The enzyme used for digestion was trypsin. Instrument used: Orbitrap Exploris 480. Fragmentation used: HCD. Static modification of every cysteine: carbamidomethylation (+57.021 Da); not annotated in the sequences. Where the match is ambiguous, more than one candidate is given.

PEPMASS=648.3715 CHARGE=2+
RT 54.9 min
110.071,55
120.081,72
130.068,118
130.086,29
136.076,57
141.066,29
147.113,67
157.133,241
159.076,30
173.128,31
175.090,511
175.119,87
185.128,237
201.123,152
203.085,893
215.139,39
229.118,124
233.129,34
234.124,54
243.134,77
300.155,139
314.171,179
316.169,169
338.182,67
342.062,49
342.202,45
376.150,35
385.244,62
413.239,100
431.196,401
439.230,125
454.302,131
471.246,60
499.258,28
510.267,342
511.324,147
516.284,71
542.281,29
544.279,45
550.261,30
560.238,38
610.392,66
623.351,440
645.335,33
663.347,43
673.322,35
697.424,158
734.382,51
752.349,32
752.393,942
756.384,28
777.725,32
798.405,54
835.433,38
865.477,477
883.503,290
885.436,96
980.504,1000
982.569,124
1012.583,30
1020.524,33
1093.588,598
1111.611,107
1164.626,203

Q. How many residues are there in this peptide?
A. A total of 12 residues.

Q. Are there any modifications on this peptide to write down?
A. No, none.

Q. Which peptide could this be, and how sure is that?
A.
1. ALEVWSVGPPLK (confidence 99%)

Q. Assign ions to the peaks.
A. 130.09 -> y1-NH3, 147.11 -> y1, 157.13 -> a2, 185.13 -> b2, 314.17 -> b3, 342.20 -> int(LEV), 385.24 -> a4, 413.24 -> b4, 454.30 -> y4, 511.32 -> y5, 610.39 -> y6, 697.42 -> y7, 883.50 -> y8, 982.57 -> y9, 1111.61 -> y10

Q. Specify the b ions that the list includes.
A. b2, b3 and b4.

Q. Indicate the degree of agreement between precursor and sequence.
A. We calculate m/z 648.3715, so the error is -0.1 ppm.